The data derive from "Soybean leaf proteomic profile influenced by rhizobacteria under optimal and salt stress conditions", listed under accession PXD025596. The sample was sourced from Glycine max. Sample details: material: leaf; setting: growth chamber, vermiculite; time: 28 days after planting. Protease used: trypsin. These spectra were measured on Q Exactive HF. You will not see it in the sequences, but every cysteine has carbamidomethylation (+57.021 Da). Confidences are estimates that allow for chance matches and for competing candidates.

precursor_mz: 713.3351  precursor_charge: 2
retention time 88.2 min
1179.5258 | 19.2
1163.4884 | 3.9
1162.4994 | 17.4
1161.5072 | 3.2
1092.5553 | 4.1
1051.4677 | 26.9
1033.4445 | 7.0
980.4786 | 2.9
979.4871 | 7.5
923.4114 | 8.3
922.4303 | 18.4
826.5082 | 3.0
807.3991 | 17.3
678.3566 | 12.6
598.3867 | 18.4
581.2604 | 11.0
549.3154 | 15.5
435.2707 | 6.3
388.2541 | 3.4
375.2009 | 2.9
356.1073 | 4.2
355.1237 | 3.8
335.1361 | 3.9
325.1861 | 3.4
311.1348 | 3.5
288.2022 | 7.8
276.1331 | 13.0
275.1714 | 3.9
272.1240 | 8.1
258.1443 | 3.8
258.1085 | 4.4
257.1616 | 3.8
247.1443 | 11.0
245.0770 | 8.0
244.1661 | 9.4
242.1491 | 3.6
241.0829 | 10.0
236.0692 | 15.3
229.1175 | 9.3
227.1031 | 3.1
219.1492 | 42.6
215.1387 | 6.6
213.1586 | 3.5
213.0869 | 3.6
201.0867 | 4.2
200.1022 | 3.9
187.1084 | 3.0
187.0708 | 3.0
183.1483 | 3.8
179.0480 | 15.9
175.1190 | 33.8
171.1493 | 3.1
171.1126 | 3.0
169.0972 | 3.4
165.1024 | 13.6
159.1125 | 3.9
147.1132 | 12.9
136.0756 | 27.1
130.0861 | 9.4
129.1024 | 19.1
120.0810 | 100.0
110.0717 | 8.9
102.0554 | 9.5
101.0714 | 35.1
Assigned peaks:
y1: 175.12
y2: 288.20
y3: 435.27
y4: 549.32
y5: 678.36
y6: 807.40
y7: 922.43
y8: 1051.47
y9: 1179.53
b2: 247.14
b3: 375.20
y9-H2O: 1161.51
y9-NH3: 1162.50
y9-H2O++: 581.26
a2: 219.15
internal ED: 245.08
internal QE: 258.11
internal FQ: 276.13
Imm-Q: 101.07
Imm-E: 102.06
Imm-F: 120.08
Putative peptide: VFQEDEENFLR
Match probability: 99%
Close rivals: none in contention
PTMs: none
Elemental formula: C63H92N16O22
Theoretical neutral mass: 1424.6572 Da
Mass error: -1.1 ppm
Matched intensity: 58%
Cleavages seen: 9 of 10
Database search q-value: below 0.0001
Protein match: Violaxanthin de-epoxidase 1 (LOC100816085, G0Z354)
Position in protein: 454-464
Organism: Glycine max
Observed mass: 1424.656 Da